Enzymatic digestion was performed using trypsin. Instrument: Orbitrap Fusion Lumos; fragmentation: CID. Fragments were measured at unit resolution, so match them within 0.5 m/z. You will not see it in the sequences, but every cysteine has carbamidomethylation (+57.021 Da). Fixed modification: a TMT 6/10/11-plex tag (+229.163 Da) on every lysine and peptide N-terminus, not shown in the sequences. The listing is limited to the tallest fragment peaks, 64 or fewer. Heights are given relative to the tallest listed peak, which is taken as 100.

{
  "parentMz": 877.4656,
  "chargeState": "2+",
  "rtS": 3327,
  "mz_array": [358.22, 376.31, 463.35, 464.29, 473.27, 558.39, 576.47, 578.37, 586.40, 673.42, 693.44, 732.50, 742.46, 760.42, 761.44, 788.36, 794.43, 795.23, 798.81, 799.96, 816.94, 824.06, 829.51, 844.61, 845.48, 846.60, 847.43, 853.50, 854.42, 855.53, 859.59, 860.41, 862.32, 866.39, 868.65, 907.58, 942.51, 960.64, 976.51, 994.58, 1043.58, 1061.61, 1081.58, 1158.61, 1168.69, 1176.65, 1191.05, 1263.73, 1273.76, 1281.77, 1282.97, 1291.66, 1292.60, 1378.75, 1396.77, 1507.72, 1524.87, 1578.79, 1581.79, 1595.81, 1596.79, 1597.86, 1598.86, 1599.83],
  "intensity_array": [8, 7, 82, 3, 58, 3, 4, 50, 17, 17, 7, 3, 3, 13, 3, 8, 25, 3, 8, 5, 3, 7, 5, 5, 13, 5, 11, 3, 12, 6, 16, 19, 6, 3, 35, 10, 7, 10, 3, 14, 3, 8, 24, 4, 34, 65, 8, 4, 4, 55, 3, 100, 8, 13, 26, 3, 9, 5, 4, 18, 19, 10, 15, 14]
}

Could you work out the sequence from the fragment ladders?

The precursor is at m/z 877.4656, its charge is 2+, and its neutral mass is 1752.917 Da.

The y series is read from the C-terminus and starts from water plus a proton (19.018):
y1 376.31: +357.29 = K(+229.16)
y2 463.35: +87.04 = S
y3 578.37: +115.02 = D
y4 693.44: +115.07 = D
y5 794.43: +100.99 = T
y6 907.58: +113.15 = L/I
y7 994.58: +87.00 = S
y8 1081.58: +87.00 = S
y9 1168.69: +87.11 = S
y10 1281.77: +113.08 = L/I
y11 1396.77: +115.00 = D
The last y ion falls 357.15 short of MH+, which corresponds to Q with the terminal +229.16

The b-ion series, read from the N-terminus, with a start of 1.007 (one proton):
b1 358.22: +357.21 = Q with the terminal +229.16
b2 473.27: +115.05 = D
b3 586.40: +113.13 = L/I
b4 673.42: +87.02 = S
b5 760.42: +87.00 = S
b6 847.43: +87.01 = S
b7 960.64: +113.21 = L/I
b8 1061.61: +100.97 = T
b9 1176.65: +115.04 = D
b10 1291.66: +115.01 = D
From the last b ion up to MH+ less water: 444.25 = maybe K(+229.16) + S; order not shown

The matched peptide reads QDLSSSLTDDSK and has a calculated mass of 1752.915 Da. The mass differences alone cannot distinguish L from I.

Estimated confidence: 99%
Peak annotations: b10 at 1291.66, y2 at 463.35, b9 at 1176.65, b2 at 473.27, y10 at 1281.77, y3 at 578.37, precursor-H2O^2 at 868.65, y9 at 1168.69, y11 at 1396.77, y5 at 794.43, y8 at 1081.58, b3 at 586.40, b4 at 673.42, y7 at 994.58, b11 or y11-H2O at 1378.75, b5 at 760.42, b6 at 847.43, b7 at 960.64, y6 at 907.58, b10 iso1 at 1292.60, b1 at 358.22, b8 at 1061.61, y4 at 693.44, y1 at 376.31, b7-H2O at 942.51, b6-H2O at 829.51, b10-H2O at 1273.76, b9-H2O at 1158.61, a3 at 558.39, y7-H2O at 976.51, a5 at 732.50, b5 iso1 at 761.44, y10 iso1 at 1282.97, b5-H2O at 742.46, y2 iso1 at 464.29, b8-H2O at 1043.58